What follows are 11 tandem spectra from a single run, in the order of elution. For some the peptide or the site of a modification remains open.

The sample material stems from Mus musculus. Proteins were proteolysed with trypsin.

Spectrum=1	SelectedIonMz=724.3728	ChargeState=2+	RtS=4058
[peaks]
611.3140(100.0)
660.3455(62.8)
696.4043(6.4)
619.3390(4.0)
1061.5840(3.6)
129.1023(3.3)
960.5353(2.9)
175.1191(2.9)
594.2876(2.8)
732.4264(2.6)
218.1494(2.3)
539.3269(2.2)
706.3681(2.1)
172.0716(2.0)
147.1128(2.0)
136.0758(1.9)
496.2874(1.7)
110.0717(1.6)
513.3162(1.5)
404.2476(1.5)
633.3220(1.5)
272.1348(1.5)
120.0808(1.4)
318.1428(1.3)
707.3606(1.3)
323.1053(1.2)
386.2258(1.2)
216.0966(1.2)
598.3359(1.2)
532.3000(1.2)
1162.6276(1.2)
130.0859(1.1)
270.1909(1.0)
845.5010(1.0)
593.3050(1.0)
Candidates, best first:
* GNNTTS[Formyl]LLSQSVAK, 40%
* something unlisted, 60%
Precursor neutral mass: 1446.731 Da
Ions assigned: 129.10 y1-H2O, 130.09 y1-NH3, 147.11 y1, 172.07 b2, 218.15 y2, 404.25 y4, 532.30 y5, 619.34 y6, 732.43 y7, 845.50 y8, 960.54 y9, 1061.58 y10, 1162.63 y11

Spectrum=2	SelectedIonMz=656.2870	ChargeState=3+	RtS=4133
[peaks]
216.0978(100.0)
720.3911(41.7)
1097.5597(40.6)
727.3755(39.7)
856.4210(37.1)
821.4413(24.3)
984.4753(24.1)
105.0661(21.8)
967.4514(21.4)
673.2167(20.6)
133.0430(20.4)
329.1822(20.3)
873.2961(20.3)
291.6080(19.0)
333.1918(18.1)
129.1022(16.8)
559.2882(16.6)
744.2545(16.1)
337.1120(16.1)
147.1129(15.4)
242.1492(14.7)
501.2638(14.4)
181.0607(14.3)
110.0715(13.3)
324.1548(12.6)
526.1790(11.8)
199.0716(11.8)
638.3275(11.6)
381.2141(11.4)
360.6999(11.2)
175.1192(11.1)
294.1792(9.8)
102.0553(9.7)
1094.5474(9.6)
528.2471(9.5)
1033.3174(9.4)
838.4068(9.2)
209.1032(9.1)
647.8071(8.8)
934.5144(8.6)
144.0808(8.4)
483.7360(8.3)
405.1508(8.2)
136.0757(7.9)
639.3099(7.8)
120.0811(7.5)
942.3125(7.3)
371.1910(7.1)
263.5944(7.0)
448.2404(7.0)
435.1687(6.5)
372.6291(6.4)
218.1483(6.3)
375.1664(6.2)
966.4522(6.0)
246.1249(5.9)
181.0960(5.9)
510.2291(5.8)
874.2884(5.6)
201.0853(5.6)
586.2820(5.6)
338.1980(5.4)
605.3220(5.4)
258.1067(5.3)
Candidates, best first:
* HNNC[Carbamidomethyl]M[Oxidation]AEC[Carbamidomethyl]LTPT[Formyl]IYAK, 85%
* something unlisted, 15%
Calculated monoisotopic mass: 1965.8383 Da | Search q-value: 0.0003 | Precursor neutral mass: 1965.839 Da | Stretches of unproven order: H1-C4, P11-I13
Ions assigned: 102.06 immonium E, 110.07 immonium H, 129.10 y1-H2O, 133.04 immonium C(cam), 136.08 immonium Y, 147.11 y1, 218.15 y2, 263.59 b4++, 337.11 b5++, 360.70 y6++, 372.63 b6++, 375.17 int. C[Carbamidomethyl]LT, 381.21 y3, 526.18 b4, 605.32 y5-H2O, 639.31 y11-NH3++, 673.22 b5, 720.39 y6, 744.25 b6, 821.44 y7, 873.30 b7, 934.51 y8, 1033.32 b8, 1094.55 y9

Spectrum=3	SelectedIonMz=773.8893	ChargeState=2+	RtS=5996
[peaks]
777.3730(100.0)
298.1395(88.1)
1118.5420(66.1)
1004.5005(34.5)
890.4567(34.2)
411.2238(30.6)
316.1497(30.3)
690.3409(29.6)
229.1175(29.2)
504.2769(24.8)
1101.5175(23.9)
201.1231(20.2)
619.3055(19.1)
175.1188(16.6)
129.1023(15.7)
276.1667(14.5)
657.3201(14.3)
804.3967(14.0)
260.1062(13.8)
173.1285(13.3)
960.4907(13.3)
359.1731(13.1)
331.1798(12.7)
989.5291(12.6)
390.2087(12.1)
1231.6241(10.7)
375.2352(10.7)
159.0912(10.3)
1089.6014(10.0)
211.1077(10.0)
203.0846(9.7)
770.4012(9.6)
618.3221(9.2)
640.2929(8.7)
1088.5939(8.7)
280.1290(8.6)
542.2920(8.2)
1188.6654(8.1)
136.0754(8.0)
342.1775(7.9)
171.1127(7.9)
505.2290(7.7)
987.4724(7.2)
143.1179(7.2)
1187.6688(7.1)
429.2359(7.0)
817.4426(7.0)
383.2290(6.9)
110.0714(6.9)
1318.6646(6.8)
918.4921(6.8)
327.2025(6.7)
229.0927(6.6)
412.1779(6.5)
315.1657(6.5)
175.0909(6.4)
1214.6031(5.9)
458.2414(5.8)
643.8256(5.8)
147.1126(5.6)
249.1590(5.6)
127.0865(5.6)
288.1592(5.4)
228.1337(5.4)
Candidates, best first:
* [Formyl]-TVSLNNLSADEVTR, 70%
* T[Formyl]VSLNNLSADEVTR, 15%
Precursor neutral mass: 1545.764 Da
Ions assigned for the first candidate: 175.12 y1, 201.12 a2, 211.11 b2-H2O, 228.13 int. LN, 229.09 int. NN, 229.12 b2, 276.17 y2, 298.14 b3-H2O, 315.17 int. SLN, 316.15 b3, 342.18 int. LNN, 375.24 y3, 411.22 b4-H2O, 429.24 b4, 504.28 y4, 619.31 y5, 640.29 b6-NH3, 657.32 b6, 690.34 y6, 770.40 b7, 777.37 y7, 890.46 y8, 987.47 y9-NH3, 1004.50 y9, 1101.52 y10-NH3, 1118.54 y10, 1214.60 y11-NH3, 1231.62 y11, 1318.66 y12

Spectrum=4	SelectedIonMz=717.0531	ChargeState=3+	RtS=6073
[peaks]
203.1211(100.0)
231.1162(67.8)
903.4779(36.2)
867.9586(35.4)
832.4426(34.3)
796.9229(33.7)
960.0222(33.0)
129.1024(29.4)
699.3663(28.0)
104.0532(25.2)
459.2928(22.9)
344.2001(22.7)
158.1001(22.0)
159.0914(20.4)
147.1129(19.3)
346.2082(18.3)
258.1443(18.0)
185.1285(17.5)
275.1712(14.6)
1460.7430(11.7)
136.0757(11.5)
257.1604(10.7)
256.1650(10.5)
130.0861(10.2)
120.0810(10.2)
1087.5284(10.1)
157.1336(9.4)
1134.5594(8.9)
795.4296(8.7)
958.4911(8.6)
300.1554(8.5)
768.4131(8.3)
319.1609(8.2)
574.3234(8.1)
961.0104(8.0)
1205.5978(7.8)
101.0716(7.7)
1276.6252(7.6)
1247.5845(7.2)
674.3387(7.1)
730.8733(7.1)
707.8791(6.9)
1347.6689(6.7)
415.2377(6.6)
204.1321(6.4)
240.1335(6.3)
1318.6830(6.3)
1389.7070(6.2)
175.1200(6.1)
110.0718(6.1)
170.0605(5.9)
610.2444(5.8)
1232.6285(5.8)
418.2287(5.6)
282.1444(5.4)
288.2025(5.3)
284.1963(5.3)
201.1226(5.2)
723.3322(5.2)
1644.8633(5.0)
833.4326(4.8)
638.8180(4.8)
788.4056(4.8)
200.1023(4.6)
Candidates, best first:
* MVLAAAGGVEH[Carbamidomethyl]QQLLDLAQK, 65%
* MVLAAAGGVE[Carbamidomethyl]HQQLLDLAQK, 5%
* something unlisted, 30%
Precursor neutral mass: 2148.137 Da
Ions assigned for the first candidate: 101.07 immonium Q, 104.05 immonium M, 110.07 immonium H, 129.10 y1-H2O, 130.09 y1-NH3, 147.11 y1, 157.13 int. LA-CO, 185.13 int. LA, 200.10 int. AQ, 203.12 a2, 231.12 b2, 256.17 int. LAA, 257.16 y2-H2O, 258.14 y2-NH3, 275.17 y2, 284.20 int. VLA, 300.16 int. DLA, 344.20 b3, 346.21 y3, 415.24 b4, 459.29 y4, 574.32 y5, 768.41 y13++, 796.92 y14++, 832.44 y15++, 867.96 y16++, 903.48 y17++, 960.02 y18++

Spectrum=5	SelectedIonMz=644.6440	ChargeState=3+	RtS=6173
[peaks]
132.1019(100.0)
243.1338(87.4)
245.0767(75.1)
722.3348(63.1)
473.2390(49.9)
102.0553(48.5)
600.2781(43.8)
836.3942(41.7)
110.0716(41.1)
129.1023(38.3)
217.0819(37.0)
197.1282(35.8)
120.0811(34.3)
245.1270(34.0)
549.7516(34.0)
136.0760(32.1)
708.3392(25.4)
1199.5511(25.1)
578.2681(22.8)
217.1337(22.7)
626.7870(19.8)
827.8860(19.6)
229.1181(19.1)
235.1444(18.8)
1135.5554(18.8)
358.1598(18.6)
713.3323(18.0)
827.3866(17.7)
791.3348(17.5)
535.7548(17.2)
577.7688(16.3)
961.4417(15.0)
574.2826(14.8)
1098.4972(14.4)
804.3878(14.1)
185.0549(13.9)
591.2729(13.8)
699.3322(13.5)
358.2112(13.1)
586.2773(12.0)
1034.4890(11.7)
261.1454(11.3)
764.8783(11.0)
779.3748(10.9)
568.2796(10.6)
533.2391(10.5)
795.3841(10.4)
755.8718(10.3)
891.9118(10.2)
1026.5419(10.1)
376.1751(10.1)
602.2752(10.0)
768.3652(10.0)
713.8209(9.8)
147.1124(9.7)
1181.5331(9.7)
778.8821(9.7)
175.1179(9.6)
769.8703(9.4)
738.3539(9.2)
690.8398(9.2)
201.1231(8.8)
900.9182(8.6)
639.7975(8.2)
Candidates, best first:
* KS[Formyl]M[Oxidation]AASGNLGHTPFLDEL, 80%
* KSM[Oxidation]AAS[Formyl]GNLGHTPFLDEL, 5%
* something unlisted, 15%
Precursor neutral mass: 1930.910 Da
Ions assigned for the first candidate: 102.06 immonium E, 110.07 immonium H, 120.08 immonium F, 132.10 y1, 201.12 int. LD-CO, 217.08 int. DE-CO, 217.13 int. PF-CO, 229.12 int. LD, 243.13 y2-H2O, 245.08 int. DE, 245.13 int. PF, 261.15 y2, 358.16 y3-H2O, 358.21 int. PFL, 376.18 y3, 473.24 int. PFLD, 533.24 b5, 549.75 b11++, 591.27 b12-H2O++, 600.28 b12++, 639.80 b13-H2O++, 713.33 b14-H2O++, 713.82 b14-NH3++, 722.33 b14++, 769.87 b15-H2O++, 778.88 b15++, 791.33 b8, 827.39 b16-H2O++, 827.89 b16-NH3++, 836.39 b16++, 891.91 b17-H2O++, 900.92 b17++, 961.44 b10, 1098.50 b11, 1135.56 b12-CH4SO, 1181.53 b12-H2O, 1199.55 b12

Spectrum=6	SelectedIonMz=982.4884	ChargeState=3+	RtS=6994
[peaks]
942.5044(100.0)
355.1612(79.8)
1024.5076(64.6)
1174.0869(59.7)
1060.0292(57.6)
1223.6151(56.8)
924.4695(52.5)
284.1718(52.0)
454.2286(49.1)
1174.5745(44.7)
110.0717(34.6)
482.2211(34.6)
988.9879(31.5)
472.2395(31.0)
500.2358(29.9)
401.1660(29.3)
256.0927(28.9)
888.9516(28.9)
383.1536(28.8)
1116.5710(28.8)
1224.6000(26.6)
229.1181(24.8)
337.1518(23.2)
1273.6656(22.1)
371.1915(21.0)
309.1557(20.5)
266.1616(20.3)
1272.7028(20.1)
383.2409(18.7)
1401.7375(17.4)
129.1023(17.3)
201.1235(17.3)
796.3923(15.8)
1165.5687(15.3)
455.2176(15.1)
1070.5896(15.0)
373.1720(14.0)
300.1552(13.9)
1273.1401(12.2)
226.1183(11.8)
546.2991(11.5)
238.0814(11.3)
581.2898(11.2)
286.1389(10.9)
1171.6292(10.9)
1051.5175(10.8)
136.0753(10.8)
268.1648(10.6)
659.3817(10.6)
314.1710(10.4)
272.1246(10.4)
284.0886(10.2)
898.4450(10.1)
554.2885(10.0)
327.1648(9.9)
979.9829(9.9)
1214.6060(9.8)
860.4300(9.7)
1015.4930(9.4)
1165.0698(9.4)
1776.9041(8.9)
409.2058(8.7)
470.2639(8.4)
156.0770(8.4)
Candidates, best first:
* EGS[Formyl]VVVDLAAEAGGNFETTKPGELYVHK, 75%
* something unlisted, 25%
Precursor neutral mass: 2944.443 Da
Ions assigned: 110.07 immonium H, 129.10 y1-H2O, 136.08 immonium Y, 201.12 int. DL-CO, 229.12 int. DL, 266.16 y2-H2O, 272.12 int. GS[Formyl]V, 284.09 b3-H2O, 284.17 y2, 300.16 int. DLA, 314.17 int. S[Formyl]VV, 371.19 int. GS[Formyl]VV, 373.17 a4, 383.15 b4-H2O, 383.24 y3, 401.17 b4, 472.24 a5, 482.22 b5-H2O, 500.24 b5, 546.30 y4, 581.29 b6-H2O, 659.38 y5, 860.43 y15++, 888.95 y16++, 898.45 b9, 924.47 y17++, 942.50 y8, 979.98 y18-H2O++, 988.99 y18++, 1015.49 y19-H2O++, 1024.51 y19++, 1051.52 y20-NH3++, 1060.03 y20++, 1070.59 y9, 1116.57 y21++, 1165.07 y22-H2O++, 1165.57 y22-NH3++, 1171.63 y10, 1174.09 y22++, 1214.61 y23-H2O++, 1223.62 y23++, 1272.70 y11, 1273.14 y24++, 1401.74 y12, 1776.90 y16

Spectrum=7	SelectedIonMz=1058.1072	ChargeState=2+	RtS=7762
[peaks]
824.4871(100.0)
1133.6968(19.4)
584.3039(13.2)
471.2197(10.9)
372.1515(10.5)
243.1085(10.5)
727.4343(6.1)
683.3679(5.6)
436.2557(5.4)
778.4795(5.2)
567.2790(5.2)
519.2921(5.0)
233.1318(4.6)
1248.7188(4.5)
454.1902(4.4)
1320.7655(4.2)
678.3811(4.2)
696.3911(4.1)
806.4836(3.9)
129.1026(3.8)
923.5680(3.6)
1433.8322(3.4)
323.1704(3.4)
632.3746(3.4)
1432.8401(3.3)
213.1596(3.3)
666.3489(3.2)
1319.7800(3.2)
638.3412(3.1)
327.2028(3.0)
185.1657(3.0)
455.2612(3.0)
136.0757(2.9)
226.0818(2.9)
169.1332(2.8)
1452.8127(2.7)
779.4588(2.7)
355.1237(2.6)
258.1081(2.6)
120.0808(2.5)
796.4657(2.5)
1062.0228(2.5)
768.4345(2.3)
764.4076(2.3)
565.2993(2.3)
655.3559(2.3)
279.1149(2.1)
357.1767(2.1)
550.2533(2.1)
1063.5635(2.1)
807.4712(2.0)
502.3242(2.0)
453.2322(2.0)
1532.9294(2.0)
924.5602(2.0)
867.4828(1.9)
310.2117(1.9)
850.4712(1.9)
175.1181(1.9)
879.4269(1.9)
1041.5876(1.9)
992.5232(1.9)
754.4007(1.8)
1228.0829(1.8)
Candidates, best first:
* LVNQEVLADPLVPPQLT[Formyl]IK, 85%
* something unlisted, 15%
Calculated monoisotopic mass: 2114.1987 Da | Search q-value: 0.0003 | Precursor neutral mass: 2114.200 Da | Stretches of unproven order: L1-V2, L7-A8, P10-V12, P14-Q15, L16-K19
Ions assigned: 129.10 y1-H2O, 185.17 a2, 213.16 b2, 243.11 int. NQ, 258.11 int. QE, 310.21 int. PLV, 323.17 int. PPQ, 327.20 b3, 357.18 int. QEV, 372.15 int. NQE, 436.26 int. PPQL, 455.26 b4, 471.22 int. VNQE, 502.32 y4, 565.30 int. PPQLT[Formyl], 567.28 b5-NH3, 584.30 b5, 632.37 int. PLVPPQ, 666.35 b6-NH3, 678.38 int. PPQLT[Formyl]I, 683.37 b6, 727.43 y6, 806.48 y7-H2O, 824.49 y7, 850.47 b8-NH3, 1133.70 y10, 1248.72 y11, 1432.84 y13, 1433.83 y13 isotope

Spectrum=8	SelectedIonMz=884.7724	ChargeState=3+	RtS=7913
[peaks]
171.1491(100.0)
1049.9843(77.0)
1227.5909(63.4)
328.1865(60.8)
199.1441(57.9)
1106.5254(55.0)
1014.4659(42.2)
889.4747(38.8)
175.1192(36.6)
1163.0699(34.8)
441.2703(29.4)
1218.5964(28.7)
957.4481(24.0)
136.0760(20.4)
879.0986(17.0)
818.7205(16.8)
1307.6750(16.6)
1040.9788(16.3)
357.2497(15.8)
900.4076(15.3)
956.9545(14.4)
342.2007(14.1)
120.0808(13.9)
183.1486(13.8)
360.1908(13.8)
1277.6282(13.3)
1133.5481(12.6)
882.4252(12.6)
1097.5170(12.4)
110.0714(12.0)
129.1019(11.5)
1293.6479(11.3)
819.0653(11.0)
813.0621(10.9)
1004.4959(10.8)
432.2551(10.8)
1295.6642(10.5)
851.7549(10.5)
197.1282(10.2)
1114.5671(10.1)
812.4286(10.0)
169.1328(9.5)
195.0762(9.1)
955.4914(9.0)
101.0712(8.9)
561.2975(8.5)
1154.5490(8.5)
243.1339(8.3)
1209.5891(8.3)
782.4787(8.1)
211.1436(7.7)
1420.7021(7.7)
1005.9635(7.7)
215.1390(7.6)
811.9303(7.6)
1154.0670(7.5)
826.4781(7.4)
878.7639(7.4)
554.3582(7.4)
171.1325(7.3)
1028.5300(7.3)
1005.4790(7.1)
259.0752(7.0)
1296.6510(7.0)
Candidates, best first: unknown
Precursor neutral mass: 2651.295 Da

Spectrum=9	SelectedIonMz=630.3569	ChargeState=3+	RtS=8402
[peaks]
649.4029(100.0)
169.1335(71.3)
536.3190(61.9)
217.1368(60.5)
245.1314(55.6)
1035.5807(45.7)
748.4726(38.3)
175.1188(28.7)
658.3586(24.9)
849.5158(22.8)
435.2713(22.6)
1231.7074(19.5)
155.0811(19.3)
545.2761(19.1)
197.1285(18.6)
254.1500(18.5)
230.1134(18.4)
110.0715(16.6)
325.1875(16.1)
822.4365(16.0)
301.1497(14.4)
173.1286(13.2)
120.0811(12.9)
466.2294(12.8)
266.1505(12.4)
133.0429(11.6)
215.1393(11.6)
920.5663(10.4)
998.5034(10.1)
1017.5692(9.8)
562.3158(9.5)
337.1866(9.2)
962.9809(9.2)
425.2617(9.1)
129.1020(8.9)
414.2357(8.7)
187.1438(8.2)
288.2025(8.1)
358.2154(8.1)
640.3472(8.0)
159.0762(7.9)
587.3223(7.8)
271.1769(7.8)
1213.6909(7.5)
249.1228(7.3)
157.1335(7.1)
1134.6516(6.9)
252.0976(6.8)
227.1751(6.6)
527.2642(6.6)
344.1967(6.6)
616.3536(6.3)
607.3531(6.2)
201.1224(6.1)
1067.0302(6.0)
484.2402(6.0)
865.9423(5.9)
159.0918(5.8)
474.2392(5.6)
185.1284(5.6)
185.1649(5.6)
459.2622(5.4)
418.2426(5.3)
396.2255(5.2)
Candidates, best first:
* LMITGAAPVS[Formyl]ATVLTFLR, 90%
Calculated monoisotopic mass: 1888.0492 Da | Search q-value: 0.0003 | Precursor neutral mass: 1888.049 Da | Stretches of unproven order: L1-M2, G5-A6, S10-A11
Ions assigned: 120.08 immonium F, 159.08 int. TG, 169.13 int. PV-CO, 173.13 int. TV-CO, 175.12 y1, 187.14 int. IT-CO, 197.13 int. PV, 201.12 int. TV, 215.14 int. IT, 217.14 a2, 230.11 int. TGA, 245.13 b2, 249.12 int. TF, 271.18 y2-NH3, 288.20 y2, 301.15 int. TGAA, 358.22 b3, 418.24 y3-NH3, 425.26 y7++, 435.27 y3, 459.26 b4, 484.24 int. PVS[Formyl]AT, 536.32 y4, 587.32 b6, 607.35 y11-H2O++, 616.35 y11++, 640.35 b7-H2O, 649.40 y5, 658.36 b7, 748.47 y6, 849.52 y7, 1017.57 y9-H2O, 1035.58 y9, 1134.65 y10, 1213.69 y11-H2O, 1231.71 y11

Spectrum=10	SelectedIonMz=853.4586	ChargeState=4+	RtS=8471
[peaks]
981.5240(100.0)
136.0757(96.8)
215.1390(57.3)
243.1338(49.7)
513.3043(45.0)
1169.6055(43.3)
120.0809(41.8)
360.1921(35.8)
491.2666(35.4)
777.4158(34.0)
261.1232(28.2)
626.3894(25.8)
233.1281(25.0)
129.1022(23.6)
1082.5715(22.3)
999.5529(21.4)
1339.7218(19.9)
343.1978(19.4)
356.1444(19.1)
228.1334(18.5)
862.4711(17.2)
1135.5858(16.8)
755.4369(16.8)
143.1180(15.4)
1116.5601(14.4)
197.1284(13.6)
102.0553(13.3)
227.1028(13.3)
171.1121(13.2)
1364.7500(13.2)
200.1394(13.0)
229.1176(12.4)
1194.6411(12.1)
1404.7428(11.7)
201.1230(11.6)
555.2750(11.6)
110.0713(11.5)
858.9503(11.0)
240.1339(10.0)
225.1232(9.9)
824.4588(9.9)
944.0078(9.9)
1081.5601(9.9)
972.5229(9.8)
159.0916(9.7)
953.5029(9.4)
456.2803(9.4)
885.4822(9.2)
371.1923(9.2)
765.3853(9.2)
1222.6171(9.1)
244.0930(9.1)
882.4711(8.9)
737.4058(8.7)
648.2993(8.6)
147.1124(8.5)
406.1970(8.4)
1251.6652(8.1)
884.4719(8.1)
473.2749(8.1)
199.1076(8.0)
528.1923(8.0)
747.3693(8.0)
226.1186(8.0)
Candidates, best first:
* EIYPYVIQELRPTLNELGISTPEELGLD[Dehydrated]KV, 85%
* something unlisted, 15%
Calculated monoisotopic mass: 3409.8021 Da | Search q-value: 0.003 | Precursor neutral mass: 3409.805 Da | Stretches of unproven order: E1-I2, P4-V6, I7-R11, P12-L17, G18-I19, D28-V30
Ions assigned: 102.06 a1, 136.08 immonium Y, 143.12 int. LG-CO, 171.11 int. LG, 199.11 int. PT, 200.14 int. LN-CO, 201.12 int. IS, 215.14 a2, 225.12 b2-H2O, 226.12 int. D[Dehydrated]K, 227.10 int. PE, 228.13 int. LN, 233.13 int. YP-CO, 243.13 b2, 244.09 int. NE, 261.12 int. YP, 343.20 y3, 356.14 int. PEE, 360.19 int. PYV, 371.19 int. IQE, 406.20 b3, 456.28 y4, 473.27 int. PYVI, 491.27 y9++, 513.30 y5, 555.28 int. PTLNE, 626.39 y6, 648.30 b5-H2O, 747.37 b6-H2O, 755.44 y7, 765.39 b6, 884.47 y8, 981.52 y9, 1082.57 y10, 1169.61 y11, 1194.64 y22-NH3++, 1339.72 y13, 1364.75 y25-NH3++, 1404.74 b11

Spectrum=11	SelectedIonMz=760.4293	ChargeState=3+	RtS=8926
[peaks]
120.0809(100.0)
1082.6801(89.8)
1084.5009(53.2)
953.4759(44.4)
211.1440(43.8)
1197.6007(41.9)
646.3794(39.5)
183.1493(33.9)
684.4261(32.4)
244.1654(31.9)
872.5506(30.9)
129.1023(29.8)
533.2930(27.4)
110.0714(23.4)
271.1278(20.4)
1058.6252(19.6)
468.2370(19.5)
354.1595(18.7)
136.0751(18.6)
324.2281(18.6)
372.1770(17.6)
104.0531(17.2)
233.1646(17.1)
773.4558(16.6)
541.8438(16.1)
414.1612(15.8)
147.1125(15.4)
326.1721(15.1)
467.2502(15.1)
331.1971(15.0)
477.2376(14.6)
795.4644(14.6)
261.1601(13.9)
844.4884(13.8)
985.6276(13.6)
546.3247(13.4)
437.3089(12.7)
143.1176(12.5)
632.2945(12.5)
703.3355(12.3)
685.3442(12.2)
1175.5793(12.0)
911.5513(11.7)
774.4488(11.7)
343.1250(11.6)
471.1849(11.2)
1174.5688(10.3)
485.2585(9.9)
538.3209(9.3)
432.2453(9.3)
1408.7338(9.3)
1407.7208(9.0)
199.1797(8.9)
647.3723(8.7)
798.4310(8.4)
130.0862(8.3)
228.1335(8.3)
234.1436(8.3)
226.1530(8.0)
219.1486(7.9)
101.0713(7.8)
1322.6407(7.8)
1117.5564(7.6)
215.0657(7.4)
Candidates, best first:
* [Formyl]-ELTLM[Oxidation]ALHMIPLILLTTSPK, 90%
Calculated monoisotopic mass: 2278.2680 Da | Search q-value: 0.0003 | Precursor neutral mass: 2278.266 Da | Stretches of unproven order: E1-L2, L7-H8, M9-I10
Ions assigned: 104.05 immonium M, 110.07 immonium H, 129.10 y1-H2O, 130.09 y1-NH3, 147.11 y1, 183.15 int. IP-CO, 211.14 int. IP, 226.15 y2-H2O, 244.17 y2, 271.13 b2, 324.23 int. IPL, 331.20 y3, 372.18 b3, 432.25 y4, 437.31 int. IPLI, 467.25 b4-H2O, 468.24 b8-H2O++, 477.24 b8++, 485.26 b4, 533.29 y5, 541.84 y10++, 632.29 b5, 646.38 y6, 703.34 b6, 872.55 y8, 953.48 b8, 985.63 y9, 1082.68 y10, 1197.60 b10, 1407.72 b12, 1408.73 b12 isotope